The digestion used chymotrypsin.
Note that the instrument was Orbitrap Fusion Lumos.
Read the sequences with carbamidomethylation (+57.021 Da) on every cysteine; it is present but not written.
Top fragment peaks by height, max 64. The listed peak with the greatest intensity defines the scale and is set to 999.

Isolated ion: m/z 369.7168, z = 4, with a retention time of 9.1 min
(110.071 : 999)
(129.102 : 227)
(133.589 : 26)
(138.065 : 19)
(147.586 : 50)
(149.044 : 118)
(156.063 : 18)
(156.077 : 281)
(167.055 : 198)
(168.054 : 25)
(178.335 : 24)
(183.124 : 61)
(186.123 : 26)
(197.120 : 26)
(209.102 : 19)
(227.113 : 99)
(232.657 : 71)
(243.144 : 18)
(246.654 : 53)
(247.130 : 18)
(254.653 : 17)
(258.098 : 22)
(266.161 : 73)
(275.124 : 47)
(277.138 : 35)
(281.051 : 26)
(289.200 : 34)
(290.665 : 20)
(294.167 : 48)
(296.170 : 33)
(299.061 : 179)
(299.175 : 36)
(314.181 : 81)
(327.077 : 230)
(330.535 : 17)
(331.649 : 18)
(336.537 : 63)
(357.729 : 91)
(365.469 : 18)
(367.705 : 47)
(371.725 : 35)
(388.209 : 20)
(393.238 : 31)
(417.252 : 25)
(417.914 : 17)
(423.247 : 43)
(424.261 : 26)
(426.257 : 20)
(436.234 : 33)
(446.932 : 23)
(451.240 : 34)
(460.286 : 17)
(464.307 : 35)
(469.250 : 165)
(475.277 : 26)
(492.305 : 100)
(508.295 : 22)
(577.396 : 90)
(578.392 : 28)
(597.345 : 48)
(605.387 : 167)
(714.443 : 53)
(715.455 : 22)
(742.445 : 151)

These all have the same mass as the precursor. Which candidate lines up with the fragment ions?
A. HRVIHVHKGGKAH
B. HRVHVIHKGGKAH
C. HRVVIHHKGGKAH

C fits best. For the b and y ions, the match counts are 15 for A, 15 for B and 19 for C.

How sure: 99%
Explained peaks: 110.071 is immonium H, 156.077 is y1, 605.387 is b5, 469.250 is y5, 742.445 is b6, 492.305 is b4, 227.113 is y2, 314.181 is int. GGKA, 266.161 is int. HK, 336.537 is b8+++, 246.654 is b4++, 147.586 is b2++, 597.345 is y6, 294.167 is b2, 367.705 is y7++, 275.124 is int. HH, 299.175 is y6++, 464.307 is a4, 371.725 is b6++, 277.138 is b2-NH3, 436.234 is y8++, 393.238 is b3, 186.123 is int. KG, 197.120 is b3++, 475.277 is b4-NH3, 417.252 is b11+++, 446.932 is y12+++, 388.209 is int. IHH, 290.665 is y6-NH3++, 209.102 is y2-H2O, 138.065 is y1-H2O, 247.130 is int. HH-CO, 243.144 is int. KGG